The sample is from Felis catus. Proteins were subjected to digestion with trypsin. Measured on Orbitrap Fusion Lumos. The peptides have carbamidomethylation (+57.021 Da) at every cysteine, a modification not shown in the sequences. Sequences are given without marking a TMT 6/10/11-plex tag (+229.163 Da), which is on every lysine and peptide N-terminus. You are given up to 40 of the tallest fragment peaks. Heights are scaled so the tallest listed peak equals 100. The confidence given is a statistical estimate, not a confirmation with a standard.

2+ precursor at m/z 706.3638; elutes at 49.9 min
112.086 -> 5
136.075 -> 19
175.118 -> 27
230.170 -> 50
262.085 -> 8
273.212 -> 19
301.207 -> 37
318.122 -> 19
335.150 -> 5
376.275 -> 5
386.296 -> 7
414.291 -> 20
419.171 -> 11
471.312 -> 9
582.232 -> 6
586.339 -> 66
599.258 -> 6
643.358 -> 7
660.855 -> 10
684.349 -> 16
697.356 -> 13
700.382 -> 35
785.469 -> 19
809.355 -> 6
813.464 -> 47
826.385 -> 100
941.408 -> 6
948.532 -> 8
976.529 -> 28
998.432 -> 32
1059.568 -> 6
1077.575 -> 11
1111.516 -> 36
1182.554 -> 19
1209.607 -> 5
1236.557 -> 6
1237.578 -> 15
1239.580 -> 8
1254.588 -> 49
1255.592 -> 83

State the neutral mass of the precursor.
A neutral mass of 1410.713 Da follows from (m/z − 1.00728) × 2.

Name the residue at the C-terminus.
R = arginine.

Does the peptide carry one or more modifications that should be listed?
No, nothing to report.

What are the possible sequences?
ALGDGGLYTCR
Confidence: 99%

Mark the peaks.
y1 = 175.12; y2 = 335.15; y4 = 599.26; y7 = 826.39; y8 = 941.41; y9 = 998.43; y10 = 1111.52; b1 = 301.21; b2 = 414.29; b3 = 471.31; b4 = 586.34; b5 = 643.36; b6 = 700.38; b7 = 813.46; b8 = 976.53; b9 = 1077.58; y2-NH3 = 318.12; y3-NH3 = 419.17; y4-NH3 = 582.23; y7-NH3 = 809.36; b9-H2O = 1059.57; a1 = 273.21; a2 = 386.30; a7 = 785.47; a8 = 948.53; parent-H2O²⁺ = 697.36; TC internal = 262.09; imm R-NH3 = 112.09; imm Y = 136.08; cleaved tag = 230.17

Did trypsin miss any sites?
No.

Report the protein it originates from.
Ig-like domain-containing protein (A1BG, A0ABI8APP3), residues 274 to 284.

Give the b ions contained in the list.
b1, b2, b3, b4, b5, b6, b7, b8 and b9.